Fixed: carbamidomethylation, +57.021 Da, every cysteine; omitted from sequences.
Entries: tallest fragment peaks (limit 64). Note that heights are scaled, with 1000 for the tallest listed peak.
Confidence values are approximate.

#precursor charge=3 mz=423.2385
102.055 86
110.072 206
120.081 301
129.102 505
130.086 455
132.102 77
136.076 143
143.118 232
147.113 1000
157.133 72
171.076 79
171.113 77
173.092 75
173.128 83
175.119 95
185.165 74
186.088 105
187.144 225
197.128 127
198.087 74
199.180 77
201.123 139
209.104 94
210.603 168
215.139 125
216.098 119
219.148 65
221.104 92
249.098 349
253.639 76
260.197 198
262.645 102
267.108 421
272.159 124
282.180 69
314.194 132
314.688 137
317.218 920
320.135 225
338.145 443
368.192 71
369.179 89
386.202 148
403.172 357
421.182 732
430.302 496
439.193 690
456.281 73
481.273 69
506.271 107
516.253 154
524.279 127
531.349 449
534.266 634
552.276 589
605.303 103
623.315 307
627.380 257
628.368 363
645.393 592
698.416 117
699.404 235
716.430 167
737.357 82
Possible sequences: {"EHATLANTLGIK": "99%"}
Intensity explained: 83% | Measured neutral mass: 1266.694 Da | Order taken from the database: E1-H2
Fragment ions: 147.113 y1 +K | 260.197 y2 +I | 317.218 y3 +G | 430.302 y4 +L | 531.349 y5 +T | 645.393 y6 +N | 716.430 y7 +A | 267.108 b2 +EH | 338.145 b3 +A | 439.193 b4 +T | 552.276 b5 +L | 623.315 b6 +A | 737.357 b7 +N | 369.179 b7++ | 129.102 y1-H2O | 130.086 y1-NH3 | 627.380 y6-H2O | 628.368 y6-NH3 | 314.194 y6-H2O++ | 314.688 y6-NH3++ | 698.416 y7-H2O | 699.404 y7-NH3 | 249.098 b2-H2O | 320.135 b3-H2O | 421.182 b4-H2O | 534.266 b5-H2O | 605.303 b6-H2O | 102.055 a1 | 524.279 a5 | 143.118 internal-LG-CO | 171.113 internal-LG | 173.092 internal-AT | 186.088 internal-AN | 187.144 internal-TL-CO | 197.128 internal-TL-H2O | 198.087 internal-NT-H2O | 209.104 internal-HA | 215.139 internal-TL | 216.098 internal-NT | 272.159 internal-TLG | 386.202 internal-NTLG | 110.072 immonium H

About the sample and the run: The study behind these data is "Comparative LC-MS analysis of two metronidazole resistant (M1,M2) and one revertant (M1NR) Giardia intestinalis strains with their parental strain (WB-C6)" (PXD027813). Species sampled: Giardia lamblia ATCC 50803. The sample: material: trophozoite cells; medium: TYI-S-33; strain: WB-C6; genotype: parental, metronidazole sensitive. For digestion, trypsin was used. How were the spectra acquired? On Q Exactive Plus, using HCD.